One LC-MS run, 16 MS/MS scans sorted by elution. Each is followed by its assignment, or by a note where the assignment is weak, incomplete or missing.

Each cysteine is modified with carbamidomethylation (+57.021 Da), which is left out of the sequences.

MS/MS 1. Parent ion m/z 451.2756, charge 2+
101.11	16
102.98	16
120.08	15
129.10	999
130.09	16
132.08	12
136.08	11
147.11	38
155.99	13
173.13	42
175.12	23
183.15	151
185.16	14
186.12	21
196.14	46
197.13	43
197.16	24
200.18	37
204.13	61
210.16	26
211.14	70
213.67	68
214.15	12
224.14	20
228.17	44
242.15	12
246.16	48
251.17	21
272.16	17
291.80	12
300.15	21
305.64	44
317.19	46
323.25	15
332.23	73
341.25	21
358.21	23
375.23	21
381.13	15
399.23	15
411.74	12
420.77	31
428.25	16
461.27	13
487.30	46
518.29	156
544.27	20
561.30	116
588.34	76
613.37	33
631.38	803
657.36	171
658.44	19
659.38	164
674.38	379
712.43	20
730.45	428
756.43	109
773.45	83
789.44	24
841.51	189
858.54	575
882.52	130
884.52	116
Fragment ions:
- 147.11: y1 +K
- 204.13: y2 +G
- 375.23: y3 +K[Carbamyl]
- 561.30: y5 +GE
- 674.38: y6 +L
- 773.45: y7 +V
- 228.17: b2 +KV
- 341.25: b3 +L
- 129.10: y1-H2O
- 130.09: y1-NH3
- 186.12: y2-H2O
- 358.21: y3-NH3
- 544.27: y5-NH3
- 657.36: y6-NH3
- 756.43: y7-NH3
- 210.16: b2-H2O
- 211.14: b2-NH3
- 323.25: b3-H2O
- 101.11: a1
- 200.18: a2
- 300.15: LGE internal
- 399.23: VLGE internal
Best match: KVLGEK[Carbamyl]GK (strong)

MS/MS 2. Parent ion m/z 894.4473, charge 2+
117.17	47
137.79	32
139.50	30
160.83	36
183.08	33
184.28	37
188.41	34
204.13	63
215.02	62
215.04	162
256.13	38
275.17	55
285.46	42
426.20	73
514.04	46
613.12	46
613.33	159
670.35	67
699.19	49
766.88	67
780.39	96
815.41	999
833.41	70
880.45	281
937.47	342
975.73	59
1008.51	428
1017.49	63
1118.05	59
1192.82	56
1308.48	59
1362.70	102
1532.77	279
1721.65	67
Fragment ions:
- 204.13: y2 +GK
- 275.17: y3 +A
- 613.33: y7
- 670.35: y8 +G
- 880.45: y10 +PP[Oxidation]
- 937.47: y11 +G
- 1008.51: y12 +A
- 1362.70: y16
- 1532.77: y18 +P[Oxidation]G
- 766.88: y18²⁺
- 815.41: y19²⁺ +P
- 256.13: b3 +TGP
- 426.20: b5 +P[Oxidation]G
- 780.39: b9
- 833.41: b10-H2O
Best match: TGPP[Oxidation]GPSGIAGPP[Oxidation]GPP[Oxidation]GAAGK (moderate)

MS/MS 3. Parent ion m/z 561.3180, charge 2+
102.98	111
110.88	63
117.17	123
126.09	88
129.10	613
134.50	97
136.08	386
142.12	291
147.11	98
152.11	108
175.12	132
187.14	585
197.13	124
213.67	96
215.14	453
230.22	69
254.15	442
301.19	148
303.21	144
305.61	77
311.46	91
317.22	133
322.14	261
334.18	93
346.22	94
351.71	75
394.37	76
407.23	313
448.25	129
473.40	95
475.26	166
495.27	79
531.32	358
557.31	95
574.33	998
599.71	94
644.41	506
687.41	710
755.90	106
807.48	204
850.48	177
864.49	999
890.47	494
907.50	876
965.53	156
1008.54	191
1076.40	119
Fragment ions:
- 175.12: y1 +R
- 346.22: y2 +K[Carbamyl]
- 475.26: y3 +E
- 574.33: y4 +V
- 687.41: y5 +I
- 850.48: y6 +Y
- 907.50: y7 +G
- 1008.54: y8 +T
- 215.14: b2 +LT
- 557.31: y4-NH3
- 890.47: y7-NH3
- 197.13: b2-H2O
- 254.15: b3-H2O
- 187.14: a2
- 322.14: TGY internal
- 334.18: GYI internal
- 136.08: imm. Y
Best match: LTGYIVEK[Carbamyl]R (very weak) / ITGYLVEK[Carbamyl]R (very weak) / ITGYIVEK[Carbamyl]R (very weak)

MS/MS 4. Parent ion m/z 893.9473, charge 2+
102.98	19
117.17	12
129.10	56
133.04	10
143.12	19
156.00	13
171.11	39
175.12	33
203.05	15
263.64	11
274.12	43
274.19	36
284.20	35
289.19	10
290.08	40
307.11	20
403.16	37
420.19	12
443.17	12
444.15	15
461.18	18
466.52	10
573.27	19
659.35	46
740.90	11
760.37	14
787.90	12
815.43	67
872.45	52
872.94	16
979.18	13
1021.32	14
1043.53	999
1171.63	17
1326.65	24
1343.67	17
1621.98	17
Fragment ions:
- 175.12: y1 +R
- 274.19: y2 +V
- 659.35: y6
- 815.43: y8 +GV
- 1043.53: y10 +PM
- 171.11: b2 +AV
- 284.20: b3 +L
- 573.27: b5 +CE
- 143.12: a2
- 274.12: LC internal
- 290.08: CE internal
- 403.16: LCE internal
- 133.04: imm. C(cam)
Best match: AVLCEK[Acetyl]PMGVNAAEVR with an M+1 precursor (very strong)

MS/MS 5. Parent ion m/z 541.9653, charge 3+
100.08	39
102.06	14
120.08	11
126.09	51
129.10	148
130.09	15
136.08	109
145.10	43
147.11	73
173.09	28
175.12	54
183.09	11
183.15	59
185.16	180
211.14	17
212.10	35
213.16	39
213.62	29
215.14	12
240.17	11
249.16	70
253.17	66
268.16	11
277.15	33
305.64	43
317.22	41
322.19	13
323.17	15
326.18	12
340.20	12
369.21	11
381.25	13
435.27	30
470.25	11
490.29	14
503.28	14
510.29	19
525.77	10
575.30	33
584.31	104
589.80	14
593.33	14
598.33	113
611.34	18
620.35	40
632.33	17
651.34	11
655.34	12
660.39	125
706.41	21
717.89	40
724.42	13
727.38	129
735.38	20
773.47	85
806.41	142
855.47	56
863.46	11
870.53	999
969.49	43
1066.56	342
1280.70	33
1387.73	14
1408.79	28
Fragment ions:
- 175.12: y1 +R
- 322.19: y2 +F
- 435.27: y3 +I
- 598.33: y4 +Y
- 727.38: y5 +E
- 855.47: y6 +K
- 1066.56: y8 +PN
- 584.31: y9²⁺ +T
- 1280.70: y10 +L
- 173.09: b2 +AT
- 575.30: y9-H2O²⁺
- 145.10: a2
- 340.20: PNK internal
- 102.06: imm. E
- 120.08: imm. F
- 126.09: imm. K(ac)-NH3
- 136.08: imm. Y
Best match: ATK[Acetyl]LTPNKEYIFR with an M+1 precursor (very strong)

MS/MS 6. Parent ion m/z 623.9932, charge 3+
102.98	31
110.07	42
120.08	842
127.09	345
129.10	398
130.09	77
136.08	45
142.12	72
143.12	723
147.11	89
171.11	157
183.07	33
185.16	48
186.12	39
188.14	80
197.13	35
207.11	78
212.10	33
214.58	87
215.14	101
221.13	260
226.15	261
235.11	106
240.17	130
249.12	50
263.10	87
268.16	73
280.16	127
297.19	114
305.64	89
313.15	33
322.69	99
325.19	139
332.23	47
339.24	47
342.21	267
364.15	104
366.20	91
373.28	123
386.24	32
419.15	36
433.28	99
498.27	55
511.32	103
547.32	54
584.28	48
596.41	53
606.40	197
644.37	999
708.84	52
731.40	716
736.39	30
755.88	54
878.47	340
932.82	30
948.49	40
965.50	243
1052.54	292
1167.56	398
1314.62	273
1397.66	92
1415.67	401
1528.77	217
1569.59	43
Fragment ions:
- 147.11: y1 +K
- 332.23: y3 +GK
- 433.28: y4 +T
- 547.32: y5 +N
- 644.37: y6 +P
- 322.69: y6²⁺
- 731.40: y7 +S
- 366.20: y7²⁺
- 878.47: y8 +F
- 965.50: y9 +S
- 1052.54: y10 +S
- 1167.56: y11 +D
- 584.28: y11²⁺
- 1314.62: y12 +F
- 1415.67: y13 +T
- 1528.77: y14 +L
- 171.11: b2 +GL
- 129.10: y1-H2O
- 130.09: y1-NH3
- 1397.66: y13-H2O
- 755.88: y14-H2O²⁺
- 143.12: a2
- 186.12: GK internal
- 197.13: LT-H2O internal
- 207.11: SF-CO internal
- 212.10: PN internal
- 215.14: LT internal
- 221.13: TF-CO internal
- 235.11: SF internal
- 249.12: TF internal
- 263.10: FD internal
- 313.15: PNT internal
- 364.15: TFD internal
- 498.27: PNTGK internal
- 120.08: imm. F
Best match: GLK[Acetyl]LTFDSSFSPNTGKK with an M+1 precursor (very strong)

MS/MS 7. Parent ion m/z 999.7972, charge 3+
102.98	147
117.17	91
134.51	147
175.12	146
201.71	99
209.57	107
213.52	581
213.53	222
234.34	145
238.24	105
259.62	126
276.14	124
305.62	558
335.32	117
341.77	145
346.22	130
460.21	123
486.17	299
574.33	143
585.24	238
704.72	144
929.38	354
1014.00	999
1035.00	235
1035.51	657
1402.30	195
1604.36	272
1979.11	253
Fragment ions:
- 175.12: y1 +R
- 346.22: y2 +K[Carbamyl]
- 574.33: y4 +VE
- 1035.00: y18²⁺
- 486.17: b4
- 585.24: b5 +V
- 929.38: b8 +SWA
Best match: TSCHVSWAPPENDGGSQVTHYIVEK[Carbamyl]R (weak)

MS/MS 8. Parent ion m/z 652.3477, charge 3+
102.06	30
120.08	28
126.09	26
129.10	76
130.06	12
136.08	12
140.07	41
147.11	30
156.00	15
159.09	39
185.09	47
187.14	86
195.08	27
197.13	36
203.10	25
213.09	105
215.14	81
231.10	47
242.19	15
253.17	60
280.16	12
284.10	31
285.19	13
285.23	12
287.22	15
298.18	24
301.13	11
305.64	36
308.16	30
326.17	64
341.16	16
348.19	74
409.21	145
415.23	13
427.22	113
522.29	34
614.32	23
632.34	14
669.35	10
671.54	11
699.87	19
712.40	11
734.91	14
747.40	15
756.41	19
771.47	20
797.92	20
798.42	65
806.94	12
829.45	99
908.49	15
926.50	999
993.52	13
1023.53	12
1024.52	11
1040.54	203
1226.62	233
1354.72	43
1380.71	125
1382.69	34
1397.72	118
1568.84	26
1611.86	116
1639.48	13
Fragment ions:
- 147.11: y1 +K
- 348.19: y4 +GGS
- 829.45: y8
- 415.23: y8²⁺
- 926.50: y9 +P
- 1040.54: y10 +N
- 1226.62: y11 +W
- 231.10: b2 +ET
- 129.10: y1-H2O
- 908.49: y9-H2O
- 213.09: b2-H2O
- 326.17: b3-H2O
- 427.22: b4-H2O
- 102.06: a1
- 203.10: a2
- 187.14: TI-CO internal
- 197.13: TI-H2O internal
- 215.14: TI internal
- 301.13: WN internal
- 126.09: imm. K(ac)-NH3
- 159.09: imm. W
Best match: ETITLK[Acetyl]WNPPLRDGGSK with an M+1 precursor (strong)

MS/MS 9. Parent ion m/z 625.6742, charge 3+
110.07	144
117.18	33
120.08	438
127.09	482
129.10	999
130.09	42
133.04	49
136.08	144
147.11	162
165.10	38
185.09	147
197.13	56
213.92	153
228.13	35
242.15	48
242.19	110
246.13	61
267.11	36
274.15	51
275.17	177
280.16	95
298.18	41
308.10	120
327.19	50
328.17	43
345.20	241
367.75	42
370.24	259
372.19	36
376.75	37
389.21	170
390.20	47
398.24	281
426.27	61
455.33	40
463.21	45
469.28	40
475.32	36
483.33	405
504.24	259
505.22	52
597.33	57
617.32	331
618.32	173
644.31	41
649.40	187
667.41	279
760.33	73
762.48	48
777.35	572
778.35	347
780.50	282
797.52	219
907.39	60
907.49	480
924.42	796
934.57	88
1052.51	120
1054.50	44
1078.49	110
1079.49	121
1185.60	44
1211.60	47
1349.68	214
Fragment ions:
- 147.11: y1 +K
- 275.17: y3 +GA
- 389.21: y4 +N
- 504.24: y5 +D
- 617.32: y6 +L
- 777.35: y7 +C
- 924.42: y8 +F
- 242.19: b2 +IK
- 483.33: b5 +AAV
- 667.41: b7 +PS
- 780.50: b8 +I
- 129.10: y1-H2O
- 130.09: y1-NH3
- 372.19: y4-NH3
- 760.33: y7-NH3
- 907.39: y8-NH3
- 649.40: b7-H2O
- 762.48: b8-H2O
- 455.33: a5
- 185.09: PS internal
- 197.13: VP internal
- 242.15: AAV internal
- 280.16: PSI-H2O internal
- 298.18: PSI internal
- 308.10: FC internal
- 370.24: KAAV internal
- 120.08: imm. F
- 133.04: imm. C(cam)
Best match: IKAAVPSIK[Acetyl]FCLDNGAK with an M+1 precursor (very strong)

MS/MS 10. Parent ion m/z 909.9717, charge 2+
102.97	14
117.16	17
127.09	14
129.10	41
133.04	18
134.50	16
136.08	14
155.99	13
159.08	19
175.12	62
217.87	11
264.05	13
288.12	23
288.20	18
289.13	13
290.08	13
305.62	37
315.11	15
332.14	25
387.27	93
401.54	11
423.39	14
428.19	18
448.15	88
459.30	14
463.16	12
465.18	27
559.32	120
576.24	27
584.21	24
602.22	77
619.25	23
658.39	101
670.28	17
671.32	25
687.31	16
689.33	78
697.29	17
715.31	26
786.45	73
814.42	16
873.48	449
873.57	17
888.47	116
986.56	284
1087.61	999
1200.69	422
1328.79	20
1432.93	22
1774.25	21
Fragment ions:
- 175.12: y1 +R
- 288.20: y2 +L
- 387.27: y3 +V
- 559.32: y5 +GD
- 658.39: y6 +V
- 786.45: y7 +Q
- 873.48: y8 +S
- 986.56: y9 +L
- 1087.61: y10 +T
- 1200.69: y11 +I
- 159.08: b2 +TG
- 288.12: b3 +E
- 448.15: b4 +C
- 290.08: EC internal
- 133.04: imm. C(cam)
Best match: TGECK[Acetyl]ITLSQVGDVLR with an M+1 precursor (very strong)

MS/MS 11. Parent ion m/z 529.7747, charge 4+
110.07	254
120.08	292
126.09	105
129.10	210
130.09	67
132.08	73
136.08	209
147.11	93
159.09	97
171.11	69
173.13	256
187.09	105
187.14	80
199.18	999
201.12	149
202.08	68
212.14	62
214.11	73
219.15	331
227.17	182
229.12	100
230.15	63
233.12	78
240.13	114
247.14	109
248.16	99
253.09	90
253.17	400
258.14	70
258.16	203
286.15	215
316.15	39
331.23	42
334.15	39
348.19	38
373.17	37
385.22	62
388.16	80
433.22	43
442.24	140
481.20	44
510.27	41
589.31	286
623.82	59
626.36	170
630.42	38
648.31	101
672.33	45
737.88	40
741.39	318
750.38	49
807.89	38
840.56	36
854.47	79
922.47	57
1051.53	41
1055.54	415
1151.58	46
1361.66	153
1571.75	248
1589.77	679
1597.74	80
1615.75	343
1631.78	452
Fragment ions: none
Best match: unknown

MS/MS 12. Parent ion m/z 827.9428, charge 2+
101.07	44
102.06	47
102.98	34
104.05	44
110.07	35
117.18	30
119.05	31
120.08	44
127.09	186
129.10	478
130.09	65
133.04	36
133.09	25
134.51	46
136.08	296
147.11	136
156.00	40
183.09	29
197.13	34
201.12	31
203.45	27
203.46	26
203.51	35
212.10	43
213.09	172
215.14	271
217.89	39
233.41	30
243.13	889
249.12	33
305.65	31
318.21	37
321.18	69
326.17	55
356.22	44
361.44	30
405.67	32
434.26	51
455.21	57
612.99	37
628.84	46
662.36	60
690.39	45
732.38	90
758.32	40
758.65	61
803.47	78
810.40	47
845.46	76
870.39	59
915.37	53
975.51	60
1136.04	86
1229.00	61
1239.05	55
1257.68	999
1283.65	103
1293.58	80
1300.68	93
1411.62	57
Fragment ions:
- 147.11: y1 +K
- 318.21: y2 +K[Carbamyl]
- 732.38: y6
- 845.46: y7 +L
- 243.13: b2 +LE
- 356.22: b3 +I
- 129.10: y1-H2O
- 130.09: y1-NH3
- 215.14: a2
- 326.17: IPD internal
- 455.21: EIPD internal
- 102.06: imm. E
Best match: LEIPDLELADDLK[Carbamyl]K (weak)

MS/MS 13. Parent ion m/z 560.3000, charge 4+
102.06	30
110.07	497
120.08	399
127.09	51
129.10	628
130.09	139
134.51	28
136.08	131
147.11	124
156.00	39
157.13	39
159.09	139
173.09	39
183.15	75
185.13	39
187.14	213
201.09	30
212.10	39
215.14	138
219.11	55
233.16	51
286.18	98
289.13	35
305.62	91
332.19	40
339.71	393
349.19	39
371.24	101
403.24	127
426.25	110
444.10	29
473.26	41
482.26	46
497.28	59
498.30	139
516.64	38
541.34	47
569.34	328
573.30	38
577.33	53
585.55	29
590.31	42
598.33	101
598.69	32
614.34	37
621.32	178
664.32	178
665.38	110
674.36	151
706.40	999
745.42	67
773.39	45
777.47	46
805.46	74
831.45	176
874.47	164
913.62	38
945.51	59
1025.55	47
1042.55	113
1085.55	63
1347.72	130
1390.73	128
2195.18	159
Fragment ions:
- 147.11: y1 +K
- 621.32: y4 +CKW
- 831.45: y6 +PI
- 945.51: y7 +N
- 1042.55: y8 +P
- 498.30: b4
- 569.34: b5 +A
- 706.40: b6 +H
- 805.46: b7 +V
- 403.24: b7²⁺
- 1025.55: b9 +YG
- 598.33: b10²⁺ +K[Acetyl]
- 129.10: y1-H2O
- 130.09: y1-NH3
- 127.09: b2-NH3²⁺
- 541.34: a5
- 777.47: a7
- 173.09: EA-CO internal
- 201.09: EA internal
- 212.10: PN internal
- 289.13: CK internal
- 102.06: imm. E
- 110.07: imm. H
- 136.08: imm. Y
- 159.09: imm. W
Best match: LRVEAHVYGK[Acetyl]PNPICKWK with an M+1 precursor (strong)

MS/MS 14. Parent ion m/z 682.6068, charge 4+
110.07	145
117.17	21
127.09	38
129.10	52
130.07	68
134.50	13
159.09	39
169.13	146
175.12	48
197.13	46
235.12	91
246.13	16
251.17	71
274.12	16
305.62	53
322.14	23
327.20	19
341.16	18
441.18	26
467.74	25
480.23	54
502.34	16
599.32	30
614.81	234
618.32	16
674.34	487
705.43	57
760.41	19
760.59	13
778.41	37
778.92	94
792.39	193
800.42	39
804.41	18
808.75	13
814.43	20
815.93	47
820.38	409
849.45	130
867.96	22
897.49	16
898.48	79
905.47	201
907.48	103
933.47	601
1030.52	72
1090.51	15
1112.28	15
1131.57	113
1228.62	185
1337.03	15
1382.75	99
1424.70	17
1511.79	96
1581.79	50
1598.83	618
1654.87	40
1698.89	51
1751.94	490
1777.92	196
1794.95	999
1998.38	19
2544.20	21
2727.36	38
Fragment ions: none
Best match: no reliable match

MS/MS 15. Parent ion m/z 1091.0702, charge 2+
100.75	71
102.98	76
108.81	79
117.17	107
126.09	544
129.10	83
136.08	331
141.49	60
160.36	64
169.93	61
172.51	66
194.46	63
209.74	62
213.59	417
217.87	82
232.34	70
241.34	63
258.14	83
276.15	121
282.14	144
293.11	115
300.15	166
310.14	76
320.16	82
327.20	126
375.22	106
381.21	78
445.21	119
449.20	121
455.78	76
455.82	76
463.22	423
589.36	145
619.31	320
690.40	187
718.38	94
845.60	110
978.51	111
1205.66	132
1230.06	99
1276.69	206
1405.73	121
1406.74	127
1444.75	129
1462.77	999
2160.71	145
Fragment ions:
- 276.15: y2 +EK
- 375.22: y3 +V
- 589.36: y5 +TL
- 690.40: y6 +T
- 1205.66: y11
- 1276.69: y12 +A
- 1405.73: y13 +E
- 1462.77: y14 +G
- 320.16: b3 +GVY
- 449.20: b4 +E
- 619.31: b5 +K[Acetyl]
- 718.38: b6 +V
- 258.14: y2-H2O
- 1444.75: y14-H2O
- 129.10: a2
- 282.14: EK[Acetyl]-H2O internal
- 293.11: YE internal
- 300.15: EK[Acetyl] internal
- 327.20: K[Acetyl]VG internal
- 445.21: YEK[Acetyl]-H2O internal
- 463.22: YEK[Acetyl] internal
- 126.09: imm. K(ac)-NH3
- 136.08: imm. Y
- 1406.74: y13 13C
Best match: GVYEK[Acetyl]VGEATETALTTLVEK with an M+1 precursor (very strong)

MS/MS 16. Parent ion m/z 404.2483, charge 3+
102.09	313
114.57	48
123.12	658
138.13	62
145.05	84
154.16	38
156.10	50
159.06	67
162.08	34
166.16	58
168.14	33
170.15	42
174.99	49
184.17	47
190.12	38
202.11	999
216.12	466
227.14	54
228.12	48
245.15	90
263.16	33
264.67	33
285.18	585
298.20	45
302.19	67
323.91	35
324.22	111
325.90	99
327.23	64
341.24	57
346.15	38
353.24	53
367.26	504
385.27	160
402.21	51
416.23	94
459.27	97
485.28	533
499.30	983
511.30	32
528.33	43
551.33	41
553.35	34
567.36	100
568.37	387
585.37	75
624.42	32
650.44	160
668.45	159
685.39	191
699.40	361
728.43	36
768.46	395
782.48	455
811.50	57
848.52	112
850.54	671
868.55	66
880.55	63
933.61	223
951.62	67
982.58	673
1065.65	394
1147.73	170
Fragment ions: none
Best match: unassigned

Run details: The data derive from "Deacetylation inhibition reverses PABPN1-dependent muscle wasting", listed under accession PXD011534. The sample derives from Mus musculus. Recorded for this sample: genotype: PABPN1 knockdown (shRNA); extract: acetyl-lysine peptide enrichment. The peptides come from proteins digested with trypsin. Measurements were performed with Q Exactive as the instrument.